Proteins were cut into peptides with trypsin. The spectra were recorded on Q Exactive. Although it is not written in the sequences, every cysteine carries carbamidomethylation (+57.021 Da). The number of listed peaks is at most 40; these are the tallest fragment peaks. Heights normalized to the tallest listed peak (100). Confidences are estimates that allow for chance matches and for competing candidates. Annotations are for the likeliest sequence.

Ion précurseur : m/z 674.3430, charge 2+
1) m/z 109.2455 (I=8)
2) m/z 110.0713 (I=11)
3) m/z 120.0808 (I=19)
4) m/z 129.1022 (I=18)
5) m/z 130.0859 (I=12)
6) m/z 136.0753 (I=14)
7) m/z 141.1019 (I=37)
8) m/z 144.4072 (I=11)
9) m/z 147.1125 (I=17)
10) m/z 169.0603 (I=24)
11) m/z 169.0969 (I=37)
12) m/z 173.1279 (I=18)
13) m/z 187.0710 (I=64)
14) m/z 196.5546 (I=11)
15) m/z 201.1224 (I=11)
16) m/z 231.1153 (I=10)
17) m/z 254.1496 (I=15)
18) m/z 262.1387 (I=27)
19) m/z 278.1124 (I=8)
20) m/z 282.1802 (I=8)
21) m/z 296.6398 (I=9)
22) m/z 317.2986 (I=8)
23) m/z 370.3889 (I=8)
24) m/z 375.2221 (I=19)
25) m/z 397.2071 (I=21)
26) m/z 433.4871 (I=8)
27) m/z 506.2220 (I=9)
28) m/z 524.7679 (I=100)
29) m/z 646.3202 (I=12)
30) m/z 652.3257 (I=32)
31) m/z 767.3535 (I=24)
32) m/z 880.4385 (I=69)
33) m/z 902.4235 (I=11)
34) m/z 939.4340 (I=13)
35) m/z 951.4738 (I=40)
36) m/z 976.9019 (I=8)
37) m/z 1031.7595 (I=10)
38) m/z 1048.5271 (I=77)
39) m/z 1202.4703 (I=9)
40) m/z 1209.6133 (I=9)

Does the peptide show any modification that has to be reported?
Nope.

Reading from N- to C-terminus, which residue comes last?
That is lysine (K).

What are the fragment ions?
147.11 -> y1 +K | 262.14 -> y2 +D | 375.22 -> y3 +L | 652.33 -> y5 +NY | 767.35 -> y6 +D | 880.44 -> y7 +L | 951.47 -> y8 +A | 1048.53 -> y9 +P | 524.77 -> y9++ | 187.07 -> b2 +EG | 397.21 -> b4 +IP | 129.10 -> y1-H2O | 130.09 -> y1-NH3 | 169.06 -> b2-H2O | 141.10 -> int(PA-CO) | 169.10 -> int(PA) | 278.11 -> int(NY) | 282.18 -> int(IPA) | 506.22 -> int(LDNY) | 136.08 -> immonium Y

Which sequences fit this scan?
- EGIPALDNYLDK	0.99

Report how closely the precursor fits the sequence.
Error -0.3 ppm vs. calculated m/z 674.3432.

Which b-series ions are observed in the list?
b2 and b4.

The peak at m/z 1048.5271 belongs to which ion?
mz=1048.5271; ion=y9; description=the last 9 residues (PALDNYLDK), charge 1+